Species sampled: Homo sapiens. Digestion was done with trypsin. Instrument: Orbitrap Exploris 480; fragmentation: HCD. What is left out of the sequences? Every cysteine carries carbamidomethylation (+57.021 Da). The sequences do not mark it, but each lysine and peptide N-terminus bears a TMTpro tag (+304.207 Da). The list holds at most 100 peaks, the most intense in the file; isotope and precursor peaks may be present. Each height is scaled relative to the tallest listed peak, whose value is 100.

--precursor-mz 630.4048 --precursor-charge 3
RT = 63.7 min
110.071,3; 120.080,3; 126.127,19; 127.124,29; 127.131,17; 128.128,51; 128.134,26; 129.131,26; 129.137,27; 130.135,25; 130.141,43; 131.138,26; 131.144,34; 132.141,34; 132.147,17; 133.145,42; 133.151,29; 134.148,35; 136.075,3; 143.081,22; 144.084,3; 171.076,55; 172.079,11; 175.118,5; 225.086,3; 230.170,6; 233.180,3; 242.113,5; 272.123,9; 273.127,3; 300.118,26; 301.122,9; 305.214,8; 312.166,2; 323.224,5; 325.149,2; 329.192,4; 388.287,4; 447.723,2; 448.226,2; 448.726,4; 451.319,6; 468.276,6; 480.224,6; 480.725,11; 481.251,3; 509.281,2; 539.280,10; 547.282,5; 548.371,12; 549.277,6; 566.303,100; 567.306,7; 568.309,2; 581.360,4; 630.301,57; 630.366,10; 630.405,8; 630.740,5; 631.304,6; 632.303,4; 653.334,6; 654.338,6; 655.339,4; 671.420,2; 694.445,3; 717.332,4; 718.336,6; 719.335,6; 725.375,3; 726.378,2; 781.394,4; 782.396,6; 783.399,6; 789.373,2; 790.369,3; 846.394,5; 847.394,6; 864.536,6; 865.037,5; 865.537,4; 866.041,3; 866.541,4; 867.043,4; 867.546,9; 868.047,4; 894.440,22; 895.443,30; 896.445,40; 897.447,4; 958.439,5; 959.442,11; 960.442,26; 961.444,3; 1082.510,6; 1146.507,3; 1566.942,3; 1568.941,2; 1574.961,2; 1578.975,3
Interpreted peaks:
- y1, 451.319
- y2, 548.371
- b1, 468.276
- b2, 581.360
- b3, 694.445
- b6^2, 671.420
- p^3, 630.405
- immonium Y, 136.075
- cleaved tag, 305.214
- tag reporter, 126.127
- tag reporter, 127.124
- tag reporter, 127.131
- tag reporter, 128.128
- tag reporter, 128.134
- tag reporter, 129.131
- tag reporter, 129.137
- tag reporter, 130.135
- tag reporter, 130.141
- tag reporter, 131.138
- tag reporter, 131.144
- tag reporter, 132.141
- tag reporter, 132.147
- tag reporter, 133.145
- tag reporter, 133.151
- tag reporter, 134.148
- p^3+i, 630.740
Call: YLLSQKPK
Probability correct: 90%
Theoretical neutral mass: 1888.1968 Da
Error: -2.2 ppm
Matched intensity: 44%
Bonds covered: 5 of 7
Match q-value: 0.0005
From protein: ADAM DEC1 (ADAMDEC1, O15204)
Protein positions: 399-406
Residues the ladder does not order: S4-K6